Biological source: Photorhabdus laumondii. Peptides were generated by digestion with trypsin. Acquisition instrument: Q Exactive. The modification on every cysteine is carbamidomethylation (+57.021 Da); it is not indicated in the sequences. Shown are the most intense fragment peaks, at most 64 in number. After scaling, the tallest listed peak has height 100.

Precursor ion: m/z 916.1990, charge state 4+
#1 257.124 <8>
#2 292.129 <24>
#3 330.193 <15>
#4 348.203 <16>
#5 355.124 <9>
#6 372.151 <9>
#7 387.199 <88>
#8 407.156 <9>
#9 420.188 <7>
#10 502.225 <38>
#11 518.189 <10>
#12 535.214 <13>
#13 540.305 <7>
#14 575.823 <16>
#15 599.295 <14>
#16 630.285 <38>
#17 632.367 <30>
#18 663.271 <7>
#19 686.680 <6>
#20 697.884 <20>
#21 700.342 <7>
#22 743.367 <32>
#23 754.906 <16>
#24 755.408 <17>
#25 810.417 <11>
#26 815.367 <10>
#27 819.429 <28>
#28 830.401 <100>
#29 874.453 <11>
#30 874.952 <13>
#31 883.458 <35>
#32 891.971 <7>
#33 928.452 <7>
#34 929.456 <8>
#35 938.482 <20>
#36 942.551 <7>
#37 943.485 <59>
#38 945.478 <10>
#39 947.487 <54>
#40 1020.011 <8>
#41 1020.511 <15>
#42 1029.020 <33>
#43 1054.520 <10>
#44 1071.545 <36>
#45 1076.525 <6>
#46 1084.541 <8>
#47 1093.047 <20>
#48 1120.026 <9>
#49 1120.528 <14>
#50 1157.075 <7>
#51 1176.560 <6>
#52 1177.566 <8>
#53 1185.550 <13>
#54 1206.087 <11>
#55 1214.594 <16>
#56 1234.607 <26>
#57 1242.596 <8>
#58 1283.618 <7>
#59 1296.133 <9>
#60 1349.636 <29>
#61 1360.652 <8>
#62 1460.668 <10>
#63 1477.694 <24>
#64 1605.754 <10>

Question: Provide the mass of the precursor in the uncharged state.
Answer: 3660.767 Da, the result of (m/z minus 1.00728) times 4.

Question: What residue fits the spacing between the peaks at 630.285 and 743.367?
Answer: Difference 113.082, in line with leucine or isoleucine (L/I) (residue mass 113.084).

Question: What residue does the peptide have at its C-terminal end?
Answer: Arginine, symbol R.

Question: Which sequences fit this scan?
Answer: HPIPIAIAEHALMNEQQYQQDYQLSLQDPDR (99%)

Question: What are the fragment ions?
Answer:
257.12	internal QQ
292.13	internal QY
330.19	b(3)-18
348.20	b(3)
372.15	internal NEQ
387.20	y(3)
407.16	internal QDY
420.19	internal QQY
502.23	y(4)
535.21	internal YQQD
540.31	b(10)^2
575.82	b(11)^2
630.29	y(5)
632.37	b(12)^2
697.88	b(13)^2
743.37	y(6)
754.91	b(14)^2
755.41	b(14)^2 13C
810.42	b(15)-18^2
819.43	b(15)^2
830.40	y(7)
874.45	b(16)-18^2
874.95	b(16)-17^2
883.46	b(16)^2
938.48	b(17)-18^2
942.55	b(9)
943.49	y(8)
947.49	b(17)^2
1020.01	b(18)-18^2
1020.51	b(18)-17^2
1029.02	b(18)^2
1054.52	y(9)-17
1071.55	y(9)
1084.54	b(19)-17^2
1093.05	b(19)^2
1157.08	b(20)^2
1206.09	b(21)-17^2
1214.59	b(21)^2
1234.61	y(10)
1296.13	b(22)^2
1349.64	y(11)
1460.67	y(24)^2
1477.69	y(12)
1605.75	y(13)

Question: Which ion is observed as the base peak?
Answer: m/z 830.401 is due to y(7), that is, the last 7 residues (SLQDPDR), charge 1+.

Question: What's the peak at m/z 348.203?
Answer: Identity of m/z 348.203: b(3) - the first 3 residues (HPI), charge 1+.

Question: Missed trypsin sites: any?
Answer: Zero missed sites.

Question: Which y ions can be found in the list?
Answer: y3, y4, y5, y6, y7, y8, y9, y10, y11, y12, y13 and y24.